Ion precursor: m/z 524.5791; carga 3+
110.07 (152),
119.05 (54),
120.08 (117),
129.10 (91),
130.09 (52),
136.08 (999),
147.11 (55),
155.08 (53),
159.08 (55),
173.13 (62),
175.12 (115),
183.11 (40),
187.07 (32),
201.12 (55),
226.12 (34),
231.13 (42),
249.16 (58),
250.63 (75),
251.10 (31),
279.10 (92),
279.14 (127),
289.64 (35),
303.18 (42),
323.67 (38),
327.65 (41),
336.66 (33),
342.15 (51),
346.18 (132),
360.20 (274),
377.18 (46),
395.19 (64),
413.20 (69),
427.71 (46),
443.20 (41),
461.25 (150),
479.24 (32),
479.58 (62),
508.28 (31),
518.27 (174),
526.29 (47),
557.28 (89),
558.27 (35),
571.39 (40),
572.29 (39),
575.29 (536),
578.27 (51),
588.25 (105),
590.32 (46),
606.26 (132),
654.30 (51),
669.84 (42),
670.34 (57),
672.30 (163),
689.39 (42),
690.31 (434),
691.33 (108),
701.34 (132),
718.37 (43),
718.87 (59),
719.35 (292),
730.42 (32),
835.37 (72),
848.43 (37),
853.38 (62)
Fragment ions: {"imm. Y": 136.08, "y6": 575.29, "y7": 690.31, "b6": 719.35, "y3": 360.20, "y5": 518.27, "y7-H2O": 672.30, "imm. H": 110.07, "y4": 461.25, "b5": 606.26, "b6-H2O": 701.34, "y6-H2O^2+": 279.14, "imm. F": 120.08, "y1": 175.12, "b5-H2O": 588.25, "int(YD)": 279.10, "y6-H2O": 557.28, "y5-H2O^2+": 250.63, "y8-H2O": 835.37, "y8": 853.38, "int(GT)": 159.08, "b3": 342.15, "a5": 578.27, "y4^2+": 231.13, "y2": 303.18, "b4": 443.20, "y7-H2O^2+": 336.66, "int(YD-CO)": 251.10}
ID: FGHTYLYDGGTGQR (confidence 0.99)
Molecular formula: C70H98N20O22
Calculated monoisotopic mass: 1570.7165 Da
Precursor mass error: -0.6 ppm
Explained intensity: 71%
Bonds covered: 11 of 13
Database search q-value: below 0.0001
Precursor neutral mass: 1570.715 Da
Stretches of unproven order: F1-H3

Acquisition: The sample analysed here came from Maribacter sp. MAR_2009_72. Recorded for this sample: strain: MAR_2009_72 (DSM 29384); material: cells; medium: HaHa_100V with 0.3 g/L casamino acids; treatment: galactose; dose: 2 g/L; time: harvest at OD600 0.25. The sample was digested using trypsin. Mass spectrometer: Q Exactive HF. Fragmentation method: HCD.